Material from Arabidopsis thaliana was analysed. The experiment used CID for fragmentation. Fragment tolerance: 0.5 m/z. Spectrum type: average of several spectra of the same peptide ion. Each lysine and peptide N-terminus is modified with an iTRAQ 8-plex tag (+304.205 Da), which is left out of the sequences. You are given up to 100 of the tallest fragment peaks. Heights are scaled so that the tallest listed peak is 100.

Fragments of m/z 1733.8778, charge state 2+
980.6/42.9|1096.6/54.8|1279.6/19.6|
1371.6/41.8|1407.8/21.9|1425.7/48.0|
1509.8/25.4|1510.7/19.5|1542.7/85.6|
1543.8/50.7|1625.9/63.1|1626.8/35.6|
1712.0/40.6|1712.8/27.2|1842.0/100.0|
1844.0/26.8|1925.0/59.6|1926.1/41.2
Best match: TFNEALDTTQTVIWNGPMGVFEMEK [about even]
Ion assignments:
y9 1371.6
y11 1542.7
y13 1842.0
b6 980.6
b10 1425.7
b12 1625.9
b14 1925.0
b9-H2O 1279.6
b10-H2O 1407.8
b11-NH3 1509.8
b11-NH3 isotope 1510.7
y11 isotope 1543.8
b12 isotope 1626.8
b14 isotope 1926.1